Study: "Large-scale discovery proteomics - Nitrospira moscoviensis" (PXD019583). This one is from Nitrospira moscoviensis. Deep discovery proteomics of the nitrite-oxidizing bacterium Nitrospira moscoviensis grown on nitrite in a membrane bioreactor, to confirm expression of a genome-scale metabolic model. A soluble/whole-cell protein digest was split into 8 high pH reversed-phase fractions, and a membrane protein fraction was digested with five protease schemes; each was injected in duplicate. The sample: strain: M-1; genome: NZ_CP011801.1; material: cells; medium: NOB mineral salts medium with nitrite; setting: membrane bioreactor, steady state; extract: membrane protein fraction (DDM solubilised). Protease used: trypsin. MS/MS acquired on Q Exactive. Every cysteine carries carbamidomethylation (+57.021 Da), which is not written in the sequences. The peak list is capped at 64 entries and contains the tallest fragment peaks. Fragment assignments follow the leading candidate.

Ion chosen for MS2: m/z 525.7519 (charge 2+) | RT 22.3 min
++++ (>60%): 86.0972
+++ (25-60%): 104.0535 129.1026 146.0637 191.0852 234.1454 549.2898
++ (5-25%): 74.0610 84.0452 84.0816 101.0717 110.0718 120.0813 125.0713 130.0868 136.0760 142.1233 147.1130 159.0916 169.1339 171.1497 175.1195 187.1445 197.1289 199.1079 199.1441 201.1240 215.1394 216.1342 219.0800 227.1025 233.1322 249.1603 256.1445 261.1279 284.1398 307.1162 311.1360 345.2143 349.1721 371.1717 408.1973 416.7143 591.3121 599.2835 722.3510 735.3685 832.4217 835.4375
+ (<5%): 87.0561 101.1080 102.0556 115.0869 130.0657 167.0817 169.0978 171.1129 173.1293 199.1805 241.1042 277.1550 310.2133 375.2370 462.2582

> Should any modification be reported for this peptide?
No.

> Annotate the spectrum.
  147.11 y1
  234.15 y2
  349.17 y3
  462.26 y4
  549.29 y5
  735.37 y6
  832.42 y7
  416.71 y7++
  219.08 b2
  129.10 y1-H2O
  130.09 y1-NH3
  216.13 y2-H2O
  408.20 y7-NH3++
  191.09 a2
  173.13 internal-SL-CO
  201.12 internal-SL
  256.14 internal-PW-CO
  284.14 internal-PW
  371.17 internal-SPW
  599.28 internal-PWSLD
  84.08 immonium K-NH3
  86.10 immonium L/I
  101.11 immonium K
  104.05 immonium M
  159.09 immonium W

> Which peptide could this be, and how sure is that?
MSPWSLDSK
ID confidence: 0.99
Alternatives: nothing close

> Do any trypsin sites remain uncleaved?
None.

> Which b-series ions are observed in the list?
b2.

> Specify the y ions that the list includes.
y1, y2, y3, y4, y5, y6 and y7.

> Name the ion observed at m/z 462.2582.
The annotation at m/z 462.2582 is y4, which stands for the last 4 residues (LDSK), charge 1+.